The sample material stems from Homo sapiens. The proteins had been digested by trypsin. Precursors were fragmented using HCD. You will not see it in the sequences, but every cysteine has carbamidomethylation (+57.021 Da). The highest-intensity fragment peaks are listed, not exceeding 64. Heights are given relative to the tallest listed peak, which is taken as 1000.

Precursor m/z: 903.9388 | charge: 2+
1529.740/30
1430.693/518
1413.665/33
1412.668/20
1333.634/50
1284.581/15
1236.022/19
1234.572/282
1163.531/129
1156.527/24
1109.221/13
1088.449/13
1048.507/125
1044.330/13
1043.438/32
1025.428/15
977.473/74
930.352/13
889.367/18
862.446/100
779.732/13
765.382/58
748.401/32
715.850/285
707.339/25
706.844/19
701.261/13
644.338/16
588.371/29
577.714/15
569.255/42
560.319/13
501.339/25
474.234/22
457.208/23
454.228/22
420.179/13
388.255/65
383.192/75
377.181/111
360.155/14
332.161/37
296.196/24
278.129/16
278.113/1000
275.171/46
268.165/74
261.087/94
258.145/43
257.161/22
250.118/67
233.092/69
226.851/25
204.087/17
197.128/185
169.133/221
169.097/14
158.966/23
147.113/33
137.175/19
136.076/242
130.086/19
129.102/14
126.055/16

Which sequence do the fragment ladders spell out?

Since the precursor at m/z 903.9388 has charge 2+, its neutral mass is 1805.863 Da.

We read the y series from the C-terminus, starting from water plus a proton (19.018):
y1 147.113: +128.095 = K
y2 275.171: +128.058 = Q
y3 388.255: +113.084 = L/I
y4 501.339: +113.084 = L/I
y5 588.371: +87.032 = S
y6 748.401: +160.030 = C(+57.02)
y7 862.446: +114.045 = N
y8 977.473: +115.027 = D
y9 1048.507: +71.034 = A
y10 1163.531: +115.024 = D
y11 1234.572: +71.041 = A
y12 1333.634: +99.062 = V
y13 1430.693: +97.059 = P
Delta mass, final y ion to intact peptide (MH+): 376.18 = residues left unassigned

For the b series, read from the N-terminus and start from a proton (1.007):
b2 278.113: +277.106 = possibly N + Y
b3 377.181: +99.068 = V
b4 474.234: +97.053 = P
b6 644.338: +170.104 = possibly A + V, or G + L/I

Combined: [277.106 Da]VPVADADNCSLLQK. These steps give only the mass of each gap. Leu and Ile weigh the same, so both are written L.

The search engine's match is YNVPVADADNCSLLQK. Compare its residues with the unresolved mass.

YN accounts for the 277.106 gap (calc. 277.106).
Peptide mass: 1805.862 Da (calculated).

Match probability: 99%
Fragment ions: 129.102 -> y1-H2O | 130.086 -> y1-NH3 | 136.076 -> imm Y | 147.113 -> y1 | 169.133 -> internal VP-CO | 197.128 -> internal VP | 250.118 -> a2 | 257.161 -> y2-H2O | 258.145 -> y2-NH3 | 261.087 -> b2-NH3 | 268.165 -> internal PVA | 275.171 -> y2 | 278.113 -> b2 | 296.196 -> internal VPV | 360.155 -> b3-NH3 | 377.181 -> b3 | 383.192 -> internal PVAD | 388.255 -> y3 | 454.228 -> internal PVADA | 457.208 -> b4-NH3 | 474.234 -> b4 | 501.339 -> y4 | 569.255 -> internal PVADAD | 588.371 -> y5 | 644.338 -> b6 | 706.844 -> y13-H2O++ | 707.339 -> y13-NH3++ | 715.850 -> y13++ | 748.401 -> y6 | 765.382 -> y14++ | 862.446 -> y7 | 977.473 -> y8 | 1048.507 -> y9 | 1163.531 -> y10 | 1234.572 -> y11 | 1333.634 -> y12 | 1413.665 -> y13-NH3 | 1430.693 -> y13